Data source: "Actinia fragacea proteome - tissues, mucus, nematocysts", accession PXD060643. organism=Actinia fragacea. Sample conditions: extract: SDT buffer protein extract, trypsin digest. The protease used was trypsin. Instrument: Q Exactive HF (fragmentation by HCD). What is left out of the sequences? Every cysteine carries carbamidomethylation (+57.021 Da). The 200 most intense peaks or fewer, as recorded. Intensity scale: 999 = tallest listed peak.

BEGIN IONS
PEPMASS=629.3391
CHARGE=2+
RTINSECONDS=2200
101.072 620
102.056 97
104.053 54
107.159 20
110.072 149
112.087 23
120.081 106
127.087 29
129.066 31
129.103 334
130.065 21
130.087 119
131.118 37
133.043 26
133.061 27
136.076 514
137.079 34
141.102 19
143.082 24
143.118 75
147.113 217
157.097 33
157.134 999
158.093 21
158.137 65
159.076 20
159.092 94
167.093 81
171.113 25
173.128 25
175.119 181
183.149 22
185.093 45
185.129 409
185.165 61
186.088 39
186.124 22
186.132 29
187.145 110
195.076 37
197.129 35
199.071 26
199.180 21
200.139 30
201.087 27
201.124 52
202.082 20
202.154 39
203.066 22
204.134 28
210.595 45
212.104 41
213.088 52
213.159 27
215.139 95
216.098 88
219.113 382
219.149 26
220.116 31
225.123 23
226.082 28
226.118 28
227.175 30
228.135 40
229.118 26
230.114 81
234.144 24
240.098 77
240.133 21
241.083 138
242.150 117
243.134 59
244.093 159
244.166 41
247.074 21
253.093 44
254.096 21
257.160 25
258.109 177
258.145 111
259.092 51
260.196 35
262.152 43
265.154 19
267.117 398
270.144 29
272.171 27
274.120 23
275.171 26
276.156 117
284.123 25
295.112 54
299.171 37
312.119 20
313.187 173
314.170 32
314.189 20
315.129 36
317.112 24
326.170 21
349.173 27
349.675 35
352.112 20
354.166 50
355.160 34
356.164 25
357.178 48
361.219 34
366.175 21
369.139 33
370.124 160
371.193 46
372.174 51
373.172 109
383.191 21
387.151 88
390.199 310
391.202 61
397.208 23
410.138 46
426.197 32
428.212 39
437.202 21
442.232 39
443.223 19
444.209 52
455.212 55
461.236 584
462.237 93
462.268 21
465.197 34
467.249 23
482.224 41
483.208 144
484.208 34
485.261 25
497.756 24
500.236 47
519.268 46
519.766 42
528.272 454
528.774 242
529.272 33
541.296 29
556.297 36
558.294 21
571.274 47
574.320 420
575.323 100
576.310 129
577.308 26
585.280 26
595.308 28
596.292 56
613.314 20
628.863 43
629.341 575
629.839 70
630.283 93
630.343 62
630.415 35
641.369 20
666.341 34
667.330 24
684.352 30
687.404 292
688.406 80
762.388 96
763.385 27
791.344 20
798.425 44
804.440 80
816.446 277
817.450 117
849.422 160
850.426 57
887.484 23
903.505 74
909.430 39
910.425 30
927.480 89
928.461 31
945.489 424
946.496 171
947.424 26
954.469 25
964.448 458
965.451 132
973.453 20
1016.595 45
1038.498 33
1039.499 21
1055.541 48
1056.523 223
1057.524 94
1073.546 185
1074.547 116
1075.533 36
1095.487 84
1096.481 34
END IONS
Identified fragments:
a2+	157.134
Q immonium	101.072
y4+	461.236
precursor++	629.341
y9-H2O++	528.272
y8+	945.489
y5+	574.320
b2+	185.129
y1-H2O+	129.103
y3+	390.199
y6+	687.404
y7+	816.446
y9-H2O++ iso1	528.774
y9-NH3+	1056.523
y1+	147.113
y9+	1073.546
int. QE	258.109
b3+	313.187
y8+ iso1	946.496
int. NE	244.093
int. EE-H2O	241.083
y1-NH3+	130.087
y2+	276.156
int. LQ	242.150
y7+ iso1	817.450
y9+ iso1	1074.547
y2-H2O+	258.145
y3-NH3+	373.172
y5+ iso1	575.323
E immonium	102.056
int. EL-CO	215.139
y9-NH3+ iso1	1057.524
y4+ iso1	462.237
y8-H2O+	927.480
int. QEE	387.151
int. NE-CO	216.098
int. QE-CO	230.114
y6+ iso1	688.406
int. QE-H2O	240.098
precursor++ iso1	629.839
a2+ iso1	158.137
precursor++ iso2	630.343
y3+ iso1	391.202
int. EL	243.134
y4-NH3+	444.209
int. EE	259.092
int. EEL	372.174
int. EEL-H2O	354.166
y9-H2O+	1055.541
b5+	571.274
int. LQEE	500.236
int. LQE	371.193
int. AN	186.088
int. LANE	428.212
b4+	442.232
int. LAN	299.171
int. ANE	315.129
b6-H2O+	666.341
int. QEE-H2O	369.139
y9-H2O++ iso2	529.272
y8-NH3+	928.461
b6+	684.352
int. LL	227.175
int. NE-H2O	226.082
int. EELL	485.261
b6-NH3+	667.330
int. EL-H2O	225.123
int. LL-CO	199.180
int. AN-CO	158.093
b3+ iso1	314.189
y4-H2O+	443.223
Possible identities: {"ALQEELLANEK": "99%"}
PTMs: none
Formula: C54H92N14O20
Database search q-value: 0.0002
Source protein: Switch-associated protein 70-like (LOC116303334, A0A6P8IQN5)
Precursor neutral mass: 1256.664 Da
Likely interfering peptide: YMDSWNTVSR/2 at m/z 629.78, with y1+ 175.119, y2+ 262.152, b2+ 295.112, y3+ 361.219, b3+ 410.138, y4+ 462.268, y5+ 576.310, y6+ 762.388, y7+ 849.422, y8+ 964.448, y9+ 1095.487